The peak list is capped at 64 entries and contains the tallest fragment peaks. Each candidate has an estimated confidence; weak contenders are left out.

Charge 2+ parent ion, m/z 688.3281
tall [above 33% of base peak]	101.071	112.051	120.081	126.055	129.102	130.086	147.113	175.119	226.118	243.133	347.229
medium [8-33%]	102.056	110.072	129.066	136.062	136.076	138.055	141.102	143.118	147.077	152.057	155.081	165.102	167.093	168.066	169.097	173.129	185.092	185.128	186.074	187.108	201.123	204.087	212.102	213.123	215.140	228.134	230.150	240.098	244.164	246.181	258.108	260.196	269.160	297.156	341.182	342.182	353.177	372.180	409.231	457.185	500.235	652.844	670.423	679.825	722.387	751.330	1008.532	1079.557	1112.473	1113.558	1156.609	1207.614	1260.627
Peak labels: {"129.102": "y1-H2O", "147.113": "y1", "120.081": "imm(F)", "130.086": "y1-NH3", "347.229": "y3", "101.071": "imm(Q)", "110.072": "imm(H)", "1113.558": "y9", "246.181": "y2", "1260.627": "y10", "457.185": "b3", "1112.473": "b9-H2O", "102.056": "imm(E)"}
Plausible peptides:
- DFH[Carbamidomethyl]VDEQTTVK | highly likely, 85%
PTMs: carbamidomethylation on H3; Formula: C59H90N16O22; Monoisotopic mass: 1374.6416 Da; Mass error: +0.1 ppm; From protein: Alpha-1-antiproteinase (SERPINA1, P34955)

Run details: Origin (species): Mus musculus. Conditions of this sample: strain: NOD; material: pancreatic islets. The digestion used trypsin. Tandem mass spectra were obtained on timsTOF. Multiply charged fragments may be listed at their singly charged m/z, since the data were charge-deconvoluted.